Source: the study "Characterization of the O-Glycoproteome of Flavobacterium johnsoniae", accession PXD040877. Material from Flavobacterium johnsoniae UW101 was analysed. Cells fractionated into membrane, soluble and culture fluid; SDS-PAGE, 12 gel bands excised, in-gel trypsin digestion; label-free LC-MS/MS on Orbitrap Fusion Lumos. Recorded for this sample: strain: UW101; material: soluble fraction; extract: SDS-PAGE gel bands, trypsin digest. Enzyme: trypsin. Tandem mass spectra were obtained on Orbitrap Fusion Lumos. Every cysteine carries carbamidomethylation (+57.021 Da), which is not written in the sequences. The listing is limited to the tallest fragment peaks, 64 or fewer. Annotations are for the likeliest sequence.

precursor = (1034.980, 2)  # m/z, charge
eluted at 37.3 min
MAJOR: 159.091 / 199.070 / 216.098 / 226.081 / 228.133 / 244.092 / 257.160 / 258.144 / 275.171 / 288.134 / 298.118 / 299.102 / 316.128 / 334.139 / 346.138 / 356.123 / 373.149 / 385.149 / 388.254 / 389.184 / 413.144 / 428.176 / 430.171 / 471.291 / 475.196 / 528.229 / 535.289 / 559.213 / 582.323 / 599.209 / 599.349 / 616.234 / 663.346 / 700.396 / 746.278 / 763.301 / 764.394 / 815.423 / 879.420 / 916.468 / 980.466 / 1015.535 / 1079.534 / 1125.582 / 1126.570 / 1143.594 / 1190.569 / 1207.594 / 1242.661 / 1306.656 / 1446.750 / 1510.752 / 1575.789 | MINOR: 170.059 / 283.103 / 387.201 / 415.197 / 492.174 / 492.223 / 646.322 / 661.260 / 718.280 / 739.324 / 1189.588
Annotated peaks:
m/z 275.171: y2 +QK
m/z 388.254: y3 +L
m/z 535.289: y4 +M[Oxidation]
m/z 663.346: y5 +Q
m/z 764.394: y6 +T
m/z 879.420: y7 +D
m/z 980.466: y8 +T
m/z 1079.534: y9 +V
m/z 1207.594: y10 +Q
m/z 1306.656: y11 +V
m/z 1510.752: y13 +GF
m/z 244.092: b2 +NE
m/z 430.171: b3 +W
m/z 559.213: b4 +E
m/z 616.234: b5 +G
m/z 763.301: b6 +F
m/z 257.160: y2-H2O
m/z 258.144: y2-NH3
m/z 471.291: y4-CH4SO
m/z 599.349: y5-CH4SO
m/z 646.322: y5-NH3
m/z 700.396: y6-CH4SO
m/z 815.423: y7-CH4SO
m/z 916.468: y8-CH4SO
m/z 1015.535: y9-CH4SO
m/z 1143.594: y10-CH4SO
m/z 1189.588: y10-H2O
m/z 1242.661: y11-CH4SO
m/z 1446.750: y13-CH4SO
m/z 1575.789: y14-CH4SO
m/z 226.081: b2-H2O
m/z 413.144: b3-NH3
m/z 599.209: b5-NH3
m/z 746.278: b6-NH3
m/z 216.098: a2
m/z 228.133: VQ internal
m/z 288.134: EW-CO internal
m/z 298.118: EW-H2O internal
m/z 316.128: EW internal
m/z 334.139: EGF internal
m/z 373.149: WEG internal
m/z 389.184: QM[Oxidation]L internal
m/z 492.174: DTQM[Oxidation] internal
m/z 159.091: imm W
First choice: NEWEGFVQVTDTQM[Oxidation]LQK
Confidence: confident
Could also be: -
Mods: oxidation on M14; Calculated mass: 2067.9572 Da; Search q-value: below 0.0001; Protein: oxoglutarate dehydrogenase (succinyl-transferring) (kgd, A5FKI2); Residues: 523-539; Taxon: Flavobacterium johnsoniae; Precursor neutral mass: 2067.945 Da